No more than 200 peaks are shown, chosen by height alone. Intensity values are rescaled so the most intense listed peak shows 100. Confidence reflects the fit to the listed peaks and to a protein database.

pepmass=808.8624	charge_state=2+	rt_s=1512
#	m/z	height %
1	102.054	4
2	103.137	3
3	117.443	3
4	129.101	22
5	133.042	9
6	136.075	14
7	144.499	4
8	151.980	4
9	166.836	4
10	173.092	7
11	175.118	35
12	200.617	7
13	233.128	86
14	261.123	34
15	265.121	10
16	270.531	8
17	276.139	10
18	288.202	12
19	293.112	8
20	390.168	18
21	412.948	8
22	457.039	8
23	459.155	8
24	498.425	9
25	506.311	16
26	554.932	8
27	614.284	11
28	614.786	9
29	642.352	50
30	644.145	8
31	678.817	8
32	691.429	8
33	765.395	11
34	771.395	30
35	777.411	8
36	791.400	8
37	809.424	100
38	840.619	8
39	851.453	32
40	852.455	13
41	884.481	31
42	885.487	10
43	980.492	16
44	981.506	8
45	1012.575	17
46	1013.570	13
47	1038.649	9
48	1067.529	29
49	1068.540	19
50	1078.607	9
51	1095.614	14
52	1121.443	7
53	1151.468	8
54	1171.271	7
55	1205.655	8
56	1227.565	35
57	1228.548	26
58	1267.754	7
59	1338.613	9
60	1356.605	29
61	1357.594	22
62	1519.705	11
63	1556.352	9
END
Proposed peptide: PYEC[Carbamidomethyl]SEC[Carbamidomethyl]GKAFIR (99%)
Formula: C69H105N19O22S2
Calculated monoisotopic mass: 1615.7123 Da
Backbone bonds with an ion: 9 of 12
Precursor neutral mass: 1615.710 Da
Fragment ions: E immonium = 102.05 | C(cam) immonium = 133.04 | Y immonium = 136.08 | y1 = 175.12 | a2 = 233.13 | b2 = 261.12 | int(YE-CO) = 265.12 | y2 = 288.20 | int(YE) = 293.11 | b3 = 390.17 | y4 = 506.31 | y10(2+) = 614.28 | y10(2+) 13C = 614.79 | y11(2+) = 678.82 | y6 = 691.43 | y7 = 851.45 | y7 13C = 852.46 | y8 = 980.49 | y9 = 1067.53 | y9 13C = 1068.54 | y10 = 1227.57 | y11-H2O = 1338.61 | y11 = 1356.61

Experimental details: The sample: run type: standard. Frag. method: HCD. Origin: chemical peptide synthesis.